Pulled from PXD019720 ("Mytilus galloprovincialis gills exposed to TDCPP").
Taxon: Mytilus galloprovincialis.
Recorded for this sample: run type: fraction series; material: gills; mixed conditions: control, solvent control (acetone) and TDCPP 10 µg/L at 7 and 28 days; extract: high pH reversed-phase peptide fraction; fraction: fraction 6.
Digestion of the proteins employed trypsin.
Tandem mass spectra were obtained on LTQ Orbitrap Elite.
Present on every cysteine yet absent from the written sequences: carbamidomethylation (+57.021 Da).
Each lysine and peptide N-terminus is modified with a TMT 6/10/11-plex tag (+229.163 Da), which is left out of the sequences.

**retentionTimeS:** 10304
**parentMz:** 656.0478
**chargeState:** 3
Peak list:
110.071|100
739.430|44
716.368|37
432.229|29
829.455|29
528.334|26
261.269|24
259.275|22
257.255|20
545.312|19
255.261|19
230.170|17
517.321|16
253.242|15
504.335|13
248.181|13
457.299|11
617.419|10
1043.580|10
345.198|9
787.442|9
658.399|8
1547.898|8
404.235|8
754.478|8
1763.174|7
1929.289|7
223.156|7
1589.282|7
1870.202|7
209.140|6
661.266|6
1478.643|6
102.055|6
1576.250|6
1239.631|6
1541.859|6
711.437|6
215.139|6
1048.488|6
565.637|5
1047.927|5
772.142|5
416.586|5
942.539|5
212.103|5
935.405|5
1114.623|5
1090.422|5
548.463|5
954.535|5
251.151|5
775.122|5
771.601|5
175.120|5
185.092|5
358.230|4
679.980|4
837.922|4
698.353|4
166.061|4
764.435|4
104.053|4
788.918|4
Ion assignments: 739.430 (b5); 716.368 (y7); 829.455 (y8); 528.334 (b3); 230.170 (tag ion); 457.299 (b2); 1043.580 (y10); 102.055 (immonium E); 711.437 (a5); 942.539 (y9); 1114.623 (y11); 175.120 (y1); 358.230 (b1); 698.353 (y7-H2O)
Peptide candidates:
  QVAPNLATLIGEQVGAR, probability 0.99
Elemental formula: C83[13C]4H149N24[15N]O26
Calculated monoisotopic mass: 1965.1210 Da
Error: +0.3 ppm
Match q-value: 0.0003
From protein: Nucleolar protein 56 (AM593_02179, A0A3L5TU74)
Location: 231-247
Organism: Mytilus galloprovincialis
Neutral mass: 1965.122 Da